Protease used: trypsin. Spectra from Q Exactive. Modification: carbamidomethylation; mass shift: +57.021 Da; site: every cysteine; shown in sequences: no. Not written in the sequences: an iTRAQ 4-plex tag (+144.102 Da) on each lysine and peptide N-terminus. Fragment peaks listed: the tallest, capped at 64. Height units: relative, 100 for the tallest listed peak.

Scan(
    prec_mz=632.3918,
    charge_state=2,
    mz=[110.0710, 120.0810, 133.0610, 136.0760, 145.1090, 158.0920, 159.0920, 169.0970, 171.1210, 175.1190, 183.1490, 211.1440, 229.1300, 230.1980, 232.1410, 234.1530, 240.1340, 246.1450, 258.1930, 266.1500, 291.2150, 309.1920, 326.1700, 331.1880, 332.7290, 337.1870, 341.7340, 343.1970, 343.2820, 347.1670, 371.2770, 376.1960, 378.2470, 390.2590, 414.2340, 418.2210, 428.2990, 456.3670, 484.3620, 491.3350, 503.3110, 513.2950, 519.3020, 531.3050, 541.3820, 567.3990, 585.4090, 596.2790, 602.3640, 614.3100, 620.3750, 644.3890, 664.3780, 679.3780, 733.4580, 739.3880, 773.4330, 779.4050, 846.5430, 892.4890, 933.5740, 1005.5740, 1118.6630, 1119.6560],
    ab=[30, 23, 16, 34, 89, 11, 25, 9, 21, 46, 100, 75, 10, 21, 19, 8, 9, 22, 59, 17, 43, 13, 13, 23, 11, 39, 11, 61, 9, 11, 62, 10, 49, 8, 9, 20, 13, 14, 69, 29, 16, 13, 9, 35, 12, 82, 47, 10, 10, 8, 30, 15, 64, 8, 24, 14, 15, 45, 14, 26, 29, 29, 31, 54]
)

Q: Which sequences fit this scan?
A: LILTPPAAPLN
Confidence: near certain
Alternative assignments: nothing close

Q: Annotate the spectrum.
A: 133.0610 is y(1); 145.1090 is intact tag; 230.1980 is a(1); 240.1340 is int. PAA; 246.1450 is y(2); 258.1930 is b(1); 266.1500 is int. PPA; 326.1700 is y(3)-NH3; 337.1870 is int. PPAA; 343.1970 is y(3); 343.2820 is a(2); 371.2770 is b(2); 414.2340 is y(4); 456.3670 is a(3); 484.3620 is b(3); 567.3990 is b(4)-H2O; 585.4090 is b(4); 679.3780 is y(7)

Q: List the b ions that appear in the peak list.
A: b1, b2, b3 and b4.